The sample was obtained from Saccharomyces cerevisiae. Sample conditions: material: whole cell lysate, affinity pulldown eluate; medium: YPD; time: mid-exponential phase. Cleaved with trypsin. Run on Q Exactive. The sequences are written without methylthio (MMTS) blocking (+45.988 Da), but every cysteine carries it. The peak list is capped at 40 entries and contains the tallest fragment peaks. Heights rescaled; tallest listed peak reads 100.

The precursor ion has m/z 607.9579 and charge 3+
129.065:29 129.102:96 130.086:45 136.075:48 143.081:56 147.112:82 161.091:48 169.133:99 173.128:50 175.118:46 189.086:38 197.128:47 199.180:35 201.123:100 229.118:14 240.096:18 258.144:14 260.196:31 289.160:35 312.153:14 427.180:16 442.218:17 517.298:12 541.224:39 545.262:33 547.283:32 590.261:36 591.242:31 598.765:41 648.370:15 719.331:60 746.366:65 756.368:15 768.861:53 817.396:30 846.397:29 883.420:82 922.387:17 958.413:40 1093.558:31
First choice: STPVDDNPLHNDEQIK
Match probability: 0.99
Next best: nothing close
PTMs: none
Formula: C76H120N22O30
Calculated monoisotopic mass: 1820.8541 Da
Precursor error: -1.2 ppm
Bonds covered: 9 of 15
Source protein: SWI5-dependent HO expression protein 4 (SHE4, P51534)
Protein's organism: Saccharomyces cerevisiae
Precursor neutral mass: 1820.852 Da
Residues the ladder does not order: S1-T2, D5-N7, P8-L9, N11-D12, E13-Q14
Explained peaks: y1-H2O at 129.102; y7 at 883.420; y1 at 147.112; y6 at 746.366; y12++ at 719.331; y13++ at 768.861; a2 at 161.091; y1-NH3 at 130.086; PVDDN internal at 541.224; b2 at 189.086; y14+++ at 545.262; y9++ at 547.283; y9 at 1093.558; y2 at 260.196; y14++ at 817.396; y7++ at 442.218; PVDD internal at 427.180; a3 at 258.144; PVD internal at 312.153; y4 at 517.298